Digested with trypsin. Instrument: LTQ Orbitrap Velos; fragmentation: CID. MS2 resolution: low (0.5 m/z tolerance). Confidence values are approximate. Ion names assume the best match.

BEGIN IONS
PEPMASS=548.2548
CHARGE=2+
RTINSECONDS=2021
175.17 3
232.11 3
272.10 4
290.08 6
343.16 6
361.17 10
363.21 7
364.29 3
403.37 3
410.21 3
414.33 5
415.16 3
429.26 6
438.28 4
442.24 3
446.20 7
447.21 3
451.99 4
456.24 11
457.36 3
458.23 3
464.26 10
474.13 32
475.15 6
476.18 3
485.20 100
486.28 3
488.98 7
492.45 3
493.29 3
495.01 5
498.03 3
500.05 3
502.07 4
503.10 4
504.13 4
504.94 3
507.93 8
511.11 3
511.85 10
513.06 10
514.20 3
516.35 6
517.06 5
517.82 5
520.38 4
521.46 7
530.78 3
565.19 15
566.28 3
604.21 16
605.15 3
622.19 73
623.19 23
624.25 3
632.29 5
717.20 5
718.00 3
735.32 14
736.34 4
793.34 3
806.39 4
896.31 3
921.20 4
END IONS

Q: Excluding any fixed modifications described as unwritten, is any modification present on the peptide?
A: No, none to report.

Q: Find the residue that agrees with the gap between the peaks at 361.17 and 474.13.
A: A residue mass of 113.08, that of leucine or isoleucine (L/I), matches the observed gap of 112.96.

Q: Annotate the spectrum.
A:
232.11 → y2
363.21 → y3
464.26 → y4
565.19 → y5
622.19 → y6
735.32 → y7
806.39 → y8
290.08 → b3
361.17 → b4
474.13 → b5
632.29 → b7
272.10 → b3-H2O
343.16 → b4-H2O
456.24 → b5-H2O
604.21 → y6-H2O or a7
457.36 → b5-H2O iso1
475.15 → b5 iso1
566.28 → y5 iso1
623.19 → y6 iso1
736.34 → y7 iso1

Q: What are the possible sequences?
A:
1) SSDALGTTMGR [near certain]